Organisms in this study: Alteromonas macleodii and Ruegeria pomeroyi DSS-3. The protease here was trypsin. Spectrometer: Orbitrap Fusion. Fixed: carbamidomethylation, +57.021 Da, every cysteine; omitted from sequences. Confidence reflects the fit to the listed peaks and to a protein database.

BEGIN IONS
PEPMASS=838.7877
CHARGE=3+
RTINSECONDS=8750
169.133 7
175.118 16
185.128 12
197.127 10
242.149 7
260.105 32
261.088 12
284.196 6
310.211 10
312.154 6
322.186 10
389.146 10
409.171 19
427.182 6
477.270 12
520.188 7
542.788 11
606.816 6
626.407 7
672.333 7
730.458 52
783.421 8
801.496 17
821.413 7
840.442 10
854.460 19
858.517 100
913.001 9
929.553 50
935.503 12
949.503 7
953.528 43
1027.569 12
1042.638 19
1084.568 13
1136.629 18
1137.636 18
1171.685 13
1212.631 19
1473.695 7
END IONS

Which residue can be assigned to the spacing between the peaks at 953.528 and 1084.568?
The observed gap, 131.040, agrees with the residue mass of methionine (M), 131.040.

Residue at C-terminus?
Arginine [R].

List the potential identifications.
IPSLSVGEAVMQMELAGAPVLVFR
Confidence in the match: 98%

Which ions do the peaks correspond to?
175.118 is y1 | 322.186 is y2 | 730.458 is y6 | 801.496 is y7 | 858.517 is y8 | 929.553 is y9 | 1042.638 is y10 | 1171.685 is y11 | 783.421 is b8 | 854.460 is b9 | 953.528 is b10 | 1084.568 is b11 | 1212.631 is b12 | 169.133 is int. PV-CO | 185.128 is int. LA | 197.127 is int. PV | 242.149 is int. LAG | 260.105 is int. MQ | 261.088 is int. ME | 310.211 is int. PVL | 389.146 is int. QME | 520.188 is int. MQME

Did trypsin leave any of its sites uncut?
None were missed.